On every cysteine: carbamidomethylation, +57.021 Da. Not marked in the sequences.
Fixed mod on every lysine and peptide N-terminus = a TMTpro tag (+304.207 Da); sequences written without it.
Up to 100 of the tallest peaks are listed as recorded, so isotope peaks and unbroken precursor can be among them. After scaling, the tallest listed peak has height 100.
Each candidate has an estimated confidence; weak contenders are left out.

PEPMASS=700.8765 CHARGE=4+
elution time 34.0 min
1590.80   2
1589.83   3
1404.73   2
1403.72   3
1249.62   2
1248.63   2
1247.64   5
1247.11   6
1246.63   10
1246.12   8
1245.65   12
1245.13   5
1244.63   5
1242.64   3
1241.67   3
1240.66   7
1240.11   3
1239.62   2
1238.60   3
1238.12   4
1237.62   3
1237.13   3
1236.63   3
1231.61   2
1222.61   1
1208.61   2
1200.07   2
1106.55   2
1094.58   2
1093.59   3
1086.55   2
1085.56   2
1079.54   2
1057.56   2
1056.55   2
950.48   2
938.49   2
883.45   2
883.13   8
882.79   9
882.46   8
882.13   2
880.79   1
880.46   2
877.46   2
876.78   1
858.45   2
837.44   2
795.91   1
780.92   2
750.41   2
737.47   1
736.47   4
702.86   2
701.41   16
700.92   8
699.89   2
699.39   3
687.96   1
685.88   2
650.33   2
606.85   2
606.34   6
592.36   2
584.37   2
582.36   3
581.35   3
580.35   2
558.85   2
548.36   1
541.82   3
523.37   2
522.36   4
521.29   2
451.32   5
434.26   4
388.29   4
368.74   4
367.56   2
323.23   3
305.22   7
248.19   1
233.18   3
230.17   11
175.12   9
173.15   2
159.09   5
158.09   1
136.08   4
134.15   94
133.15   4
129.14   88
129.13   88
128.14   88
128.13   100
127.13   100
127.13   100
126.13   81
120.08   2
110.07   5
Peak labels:
ion	m/z
y1 +R	175.12
y3 +KE	736.47
y3++	368.74
y7	1093.59
y8 +F	1240.66
y9 +Y	1403.72
y10 +W	1589.83
b1 +E	434.26
b2 +S	521.29
b3 +E	650.33
b4++ +K	541.82
b5++ +E	606.34
b7++ +WY	780.92
y1-NH3	158.09
imm F	120.08
imm Y	136.08
imm W	159.09
tag ion	305.22
reporter	126.13
reporter	127.13
reporter	127.13
reporter	128.13
reporter	128.14
reporter	129.13
reporter	129.14
reporter	133.15
reporter	134.15
b5++ iso1	606.85
y3 iso1	737.47
y8 iso1	1241.67
y9 iso1	1404.73
Candidates:
1. ESEKEWYFGNADKER: secure, 99%
Calculated monoisotopic mass: 2799.4649 Da
Error: +4.3 ppm
Explained intensity: 77%
Bond coverage: 10 of 14
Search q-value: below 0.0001
Source protein: DnaJ heat shock protein family (Hsp40) member C13 (Dnajc13, D4AFX7)
Protein's organism: Mus musculus
Neutral mass: 2799.477 Da

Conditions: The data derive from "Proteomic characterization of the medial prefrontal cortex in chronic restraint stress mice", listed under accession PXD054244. The biological source of the sample is Mus musculus. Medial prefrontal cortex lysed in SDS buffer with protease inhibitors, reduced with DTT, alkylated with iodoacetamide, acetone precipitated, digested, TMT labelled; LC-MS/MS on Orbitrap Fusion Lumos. Sample conditions: material: medial prefrontal cortex. The sample was digested using trypsin. Mass spectrometer: Orbitrap Fusion Lumos.